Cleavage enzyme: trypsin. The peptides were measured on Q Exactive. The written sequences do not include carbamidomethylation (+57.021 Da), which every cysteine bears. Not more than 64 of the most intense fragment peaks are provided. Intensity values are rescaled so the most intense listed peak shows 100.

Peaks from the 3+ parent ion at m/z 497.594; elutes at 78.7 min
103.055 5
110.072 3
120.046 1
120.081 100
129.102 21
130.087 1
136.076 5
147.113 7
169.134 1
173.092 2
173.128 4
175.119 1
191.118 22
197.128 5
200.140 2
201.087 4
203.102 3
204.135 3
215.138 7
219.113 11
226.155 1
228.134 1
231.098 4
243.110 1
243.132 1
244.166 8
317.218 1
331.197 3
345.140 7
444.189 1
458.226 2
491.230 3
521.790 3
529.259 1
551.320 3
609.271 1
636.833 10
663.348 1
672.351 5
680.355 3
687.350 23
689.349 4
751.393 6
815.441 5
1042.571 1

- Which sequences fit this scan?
    FATENLKPVCSPK | confident, 99%

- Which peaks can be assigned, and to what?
  120.081 immonium F
129.102 y1-H2O
130.087 y1-NH3
147.113 y1
169.134 int. PV-CO
173.092 int. AT
191.118 a2
197.128 int. PV
200.140 int. NL-CO
203.102 int. TE-CO
219.113 b2
226.155 y2-H2O
228.134 int. NL
231.098 int. TE
244.166 y2
331.197 y3
345.140 int. TEN
444.189 int. PVCS
458.226 int. TENL
491.230 y4
521.790 y9^2
636.833 y11^2
663.348 y12-H2O^2
672.351 y12^2
687.350 y6
815.441 y7
1042.571 y9

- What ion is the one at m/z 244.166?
  You are looking at y2 at m/z 244.166, which corresponds to the last 2 residues (PK), charge 1+.